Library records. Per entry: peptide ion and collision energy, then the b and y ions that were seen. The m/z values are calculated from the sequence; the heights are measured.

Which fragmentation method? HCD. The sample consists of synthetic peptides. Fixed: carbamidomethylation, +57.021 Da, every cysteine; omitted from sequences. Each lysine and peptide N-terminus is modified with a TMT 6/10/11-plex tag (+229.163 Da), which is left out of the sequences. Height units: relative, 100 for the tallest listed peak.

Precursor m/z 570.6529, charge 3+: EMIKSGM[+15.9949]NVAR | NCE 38
175.119;100.0 = y1 / 230.137;6.2 = y4^2 / 246.156;6.2 = y2 / 345.224;4.6 = y3 / 359.213;29.2 = b1 /
459.267;12.3 = y4 / 480.801;30.8 = b4^2 / 490.253;18.5 = b2 / 524.317;12.3 = b5^2 / 552.828;35.4 = b6^2 /
554.311;1.5 = y8^2 / 603.337;12.3 = b3 / 626.346;12.3 = b7^2 / 676.373;4.6 = y10^2 / 683.367;24.6 = b8^2 /
732.901;9.2 = b9^2 / 750.356;3.1 = y7 / 768.420;7.7 = b10^2

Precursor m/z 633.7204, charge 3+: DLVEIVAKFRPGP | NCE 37
345.197;54.5 = b1 / 426.246;45.5 = y4 / 458.281;45.5 = b2 / 465.790;9.1 = y6^2 / 501.308;18.2 = y7^2 /
550.843;24.2 = y8^2 / 557.350;78.8 = b3 / 573.314;24.2 = y5 / 607.385;66.7 = y9^2 / 663.924;100.0 = b8^2 /
671.906;72.7 = y10^2 / 686.392;97.0 = b4 / 721.440;33.3 = y11^2 / 737.458;87.9 = b9^2 / 777.982;39.4 = y12^2 /
799.476;39.4 = b5 / 864.035;21.2 = b11^2 / 898.545;12.1 = b6 / 969.582;9.1 = b7 / 1001.609;27.3 = y7 /
1100.678;12.1 = y8

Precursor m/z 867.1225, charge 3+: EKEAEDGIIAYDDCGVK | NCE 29
376.276;27.0 = y1 / 423.260;7.0 = b3^2 / 458.779;1.0 = b4^2 / 475.344;5.0 = y2 / 523.300;8.0 = b5^2 /
532.366;16.0 = y3 / 543.260;6.0 = y7^2 / 578.779;2.0 = y8^2 / 580.814;69.0 = b6^2 / 609.324;23.0 = b7^2 /
635.321;7.0 = y9^2 / 665.866;90.0 = b8^2 / 692.396;25.0 = y4 / 722.408;100.0 = b9^2 / 757.927;99.0 = b10^2 /
807.423;23.0 = y5 / 839.459;25.0 = b11^2 / 896.972;31.0 = b12^2 / 922.450;36.0 = y6 / 954.486;25.0 = b13^2 /
1034.501;9.0 = b14^2 / 1045.593;1.0 = b5 / 1063.012;6.0 = b15^2 / 1085.513;40.0 = y7 / 1112.546;13.0 = b16^2 /
1156.551;42.0 = y8 / 1160.620;4.0 = b6 / 1217.641;2.0 = b7 / 1269.635;15.0 = y9 / 1330.725;11.0 = b8 /
1439.740;13.0 = y11 / 1443.810;5.0 = b9 / 1514.847;3.0 = b10

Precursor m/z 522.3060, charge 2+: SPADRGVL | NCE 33
132.102;17.0 = y1 / 231.170;12.0 = y2 / 317.202;94.0 = b1 / 364.208;6.0 = y7^2 / 378.714;90.0 = b5^2 /
407.224;21.0 = b6^2 / 444.293;94.0 = y4 / 456.759;55.0 = b7^2 / 485.292;15.0 = b3 / 559.320;4.0 = y5 /
600.319;93.0 = b4 / 727.410;100.0 = y7

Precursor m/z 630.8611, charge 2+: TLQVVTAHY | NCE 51
319.140;7.0 = y2 / 331.218;34.0 = b1 / 444.302;45.0 = b2 / 572.361;100.0 = b3 / 671.429;25.0 = b4 /
770.497;5.0 = b5

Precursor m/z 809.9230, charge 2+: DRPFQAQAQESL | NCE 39
132.102;24.0 = y1 / 219.134;24.0 = y2 / 345.197;54.0 = b1 / 348.177;2.0 = y3 / 472.761;22.0 = b6^2 /
501.298;20.0 = b2 / 536.790;100.0 = b7^2 / 572.309;38.0 = b8^2 / 598.351;2.0 = b3 / 636.338;46.0 = b9^2 /
700.860;17.0 = b10^2 / 744.376;6.0 = b11^2 / 745.419;8.0 = b4 / 873.478;9.0 = b5 / 944.515;12.0 = b6 /
1072.574;12.0 = b7 / 1143.611;12.0 = b8 / 1271.669;3.0 = b9 / 1274.649;12.0 = y11 / 1400.712;1.0 = b10